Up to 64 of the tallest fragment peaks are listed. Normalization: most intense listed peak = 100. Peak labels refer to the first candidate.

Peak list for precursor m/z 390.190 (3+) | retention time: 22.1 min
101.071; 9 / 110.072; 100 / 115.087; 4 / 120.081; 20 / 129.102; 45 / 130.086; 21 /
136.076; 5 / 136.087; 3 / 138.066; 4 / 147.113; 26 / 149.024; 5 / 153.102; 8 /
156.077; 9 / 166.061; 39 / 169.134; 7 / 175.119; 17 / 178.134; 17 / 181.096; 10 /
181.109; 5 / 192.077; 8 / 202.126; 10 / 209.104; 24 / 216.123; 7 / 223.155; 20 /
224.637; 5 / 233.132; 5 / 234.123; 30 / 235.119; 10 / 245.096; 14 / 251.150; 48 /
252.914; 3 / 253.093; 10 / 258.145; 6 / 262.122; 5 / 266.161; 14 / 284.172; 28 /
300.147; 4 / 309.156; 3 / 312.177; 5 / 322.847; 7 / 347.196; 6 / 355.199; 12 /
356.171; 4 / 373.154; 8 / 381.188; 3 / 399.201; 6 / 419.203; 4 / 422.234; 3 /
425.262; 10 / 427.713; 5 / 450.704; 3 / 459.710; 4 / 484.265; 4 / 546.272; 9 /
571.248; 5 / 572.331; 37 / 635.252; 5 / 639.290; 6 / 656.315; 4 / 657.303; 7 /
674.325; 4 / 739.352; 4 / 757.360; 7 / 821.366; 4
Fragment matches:
147.11 → y1 +K
284.17 → y2 +H
399.20 → y3 +D
546.27 → y4 +F
674.33 → y5 +Q
821.37 → y6 +M(ox)
459.71 → y7 2+ +P
251.15 → b2 +LH
129.10 → y1-H2O
130.09 → y1-NH3
266.16 → y2-H2O
381.19 → y3-H2O
656.32 → y5-H2O
657.30 → y5-NH3
757.36 → y6-CH4SO
427.71 → y7-CH4SO 2+
450.70 → y7-H2O 2+
223.16 → a2
373.15 → internal PM(ox)Q
635.25 → internal PM(ox)QFD
101.07 → immonium Q
110.07 → immonium H
120.08 → immonium F
First choice: LHPM(ox)QFDHK
Match confidence: 99%
Monoisotopic mass: 1167.5495 Da; Matched intensity: 51%; Backbone bonds with an ion: 7 of 8; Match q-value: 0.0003; Protein: Mediator of RNA polymerase II transcription subunit 7 (MED7, O43513); Location: 67-75; Taxon: Homo sapiens; Observed mass: 1167.548 Da; Order not fixed by the main ion series: L1-H2

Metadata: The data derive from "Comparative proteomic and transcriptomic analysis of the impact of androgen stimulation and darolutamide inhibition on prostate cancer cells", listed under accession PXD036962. The sample material stems from Homo sapiens. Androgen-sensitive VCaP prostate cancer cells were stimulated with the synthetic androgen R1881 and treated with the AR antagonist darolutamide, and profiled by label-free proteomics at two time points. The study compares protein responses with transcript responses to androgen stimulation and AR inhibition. Conditions of this sample: strain: VCaP; material: prostate cancer cell line. Protease for the digest: trypsin. Instrument = Q Exactive Plus; fragmentation = HCD.